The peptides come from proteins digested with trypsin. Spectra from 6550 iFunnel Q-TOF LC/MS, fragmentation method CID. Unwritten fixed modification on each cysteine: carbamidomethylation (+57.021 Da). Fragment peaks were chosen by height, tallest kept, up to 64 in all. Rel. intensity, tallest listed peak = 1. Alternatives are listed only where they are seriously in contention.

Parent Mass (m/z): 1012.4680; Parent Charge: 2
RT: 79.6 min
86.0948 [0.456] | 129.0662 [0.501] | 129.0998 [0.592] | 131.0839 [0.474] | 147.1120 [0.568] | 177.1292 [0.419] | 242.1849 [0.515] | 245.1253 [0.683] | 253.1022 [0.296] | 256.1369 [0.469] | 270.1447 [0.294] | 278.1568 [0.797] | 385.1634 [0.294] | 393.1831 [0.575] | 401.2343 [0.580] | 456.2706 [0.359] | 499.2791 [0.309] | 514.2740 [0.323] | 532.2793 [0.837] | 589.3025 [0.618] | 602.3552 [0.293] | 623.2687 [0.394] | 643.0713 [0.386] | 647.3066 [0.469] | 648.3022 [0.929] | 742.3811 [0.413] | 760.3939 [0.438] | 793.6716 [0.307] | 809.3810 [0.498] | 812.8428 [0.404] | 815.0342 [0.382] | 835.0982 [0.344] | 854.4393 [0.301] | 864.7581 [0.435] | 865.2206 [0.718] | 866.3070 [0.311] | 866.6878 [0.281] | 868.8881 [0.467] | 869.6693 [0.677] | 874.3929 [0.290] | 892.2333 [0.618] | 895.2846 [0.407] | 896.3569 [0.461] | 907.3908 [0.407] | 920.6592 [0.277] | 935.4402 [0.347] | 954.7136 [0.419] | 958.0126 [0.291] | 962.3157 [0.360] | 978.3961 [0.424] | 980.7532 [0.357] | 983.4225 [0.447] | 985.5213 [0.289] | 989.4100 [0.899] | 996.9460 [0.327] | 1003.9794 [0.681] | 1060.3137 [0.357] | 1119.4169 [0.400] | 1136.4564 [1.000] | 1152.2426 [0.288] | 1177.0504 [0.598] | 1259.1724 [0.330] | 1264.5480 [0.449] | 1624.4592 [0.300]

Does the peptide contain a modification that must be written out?
Negative.

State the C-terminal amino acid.
K (lysine).

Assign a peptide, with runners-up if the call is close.
SSILMDIKPWDDETDMK - confident

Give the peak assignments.
m/z 147.11: y1
m/z 278.16: y2
m/z 393.18: y3
m/z 623.27: y5
m/z 1136.46: y9
m/z 1264.55: y10
m/z 868.89: y14 2+
m/z 401.23: b4
m/z 532.28: b5
m/z 647.31: b6
m/z 760.39: b7
m/z 985.52: b9
m/z 1119.42: y9-NH3
m/z 270.14: b3-H2O
m/z 514.27: b5-H2O
m/z 742.38: b7-H2O
m/z 86.09: L/I immonium

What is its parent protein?
Elongation factor 1-beta 1 (L484_022530, W9R533, Morus notabilis), residues 134 to 150.

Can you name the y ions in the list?
y1, y2, y3, y5, y9, y10 and y14.

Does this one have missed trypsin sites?
Zero.